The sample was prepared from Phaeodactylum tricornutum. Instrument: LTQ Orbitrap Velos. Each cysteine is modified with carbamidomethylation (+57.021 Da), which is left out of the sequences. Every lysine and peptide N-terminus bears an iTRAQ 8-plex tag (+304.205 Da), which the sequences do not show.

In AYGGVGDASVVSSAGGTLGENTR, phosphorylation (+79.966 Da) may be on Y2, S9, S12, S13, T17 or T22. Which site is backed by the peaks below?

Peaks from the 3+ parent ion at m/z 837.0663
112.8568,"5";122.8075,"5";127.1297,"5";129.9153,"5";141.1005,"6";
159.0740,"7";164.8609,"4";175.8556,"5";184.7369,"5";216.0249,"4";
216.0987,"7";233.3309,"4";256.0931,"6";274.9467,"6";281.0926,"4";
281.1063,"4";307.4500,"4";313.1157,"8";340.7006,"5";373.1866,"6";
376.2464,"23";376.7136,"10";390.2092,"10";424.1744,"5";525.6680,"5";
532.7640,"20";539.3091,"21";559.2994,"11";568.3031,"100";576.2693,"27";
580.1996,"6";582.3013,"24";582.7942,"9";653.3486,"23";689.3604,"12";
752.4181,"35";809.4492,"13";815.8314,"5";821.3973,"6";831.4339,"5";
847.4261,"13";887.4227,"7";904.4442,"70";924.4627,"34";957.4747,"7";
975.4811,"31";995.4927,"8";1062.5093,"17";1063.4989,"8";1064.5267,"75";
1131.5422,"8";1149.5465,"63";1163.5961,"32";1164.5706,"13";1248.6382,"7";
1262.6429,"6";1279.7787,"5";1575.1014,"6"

y12 at 1149.5465 and y13 at 1248.6382 can be explained by S9 but not by S12. The modification must be on S9, not on S13, to fit y11 at 1062.5093, y12 at 1149.5465 and y13 at 1248.6382. S9 fits b4 at 653.3486, b5 at 752.4181 and b7 at 924.4627; the alternative, Y2, fails to. The location is S9: AYGGVGDAS[Phospho]VVSSAGGTLGENTR.

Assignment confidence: confident, 99%
Fragment annotation:
159.07 SA internal
216.10 NT internal
373.19 y3-NH3
376.25 b1
390.21 y3
539.31 b2
576.27 y5
653.35 b4
689.36 y6
752.42 b5
809.45 b6
847.43 y8
887.42 y9-NH3
904.44 y9
924.46 b7
957.47 y10-H2O
975.48 y10
995.49 b8
1062.51 y11
1063.50 y11 isotope
1064.53 b9-H3PO4
1131.54 y12-H2O
1149.55 y12
1163.60 b10-H3PO4
1248.64 y13
1262.64 b11-H3PO4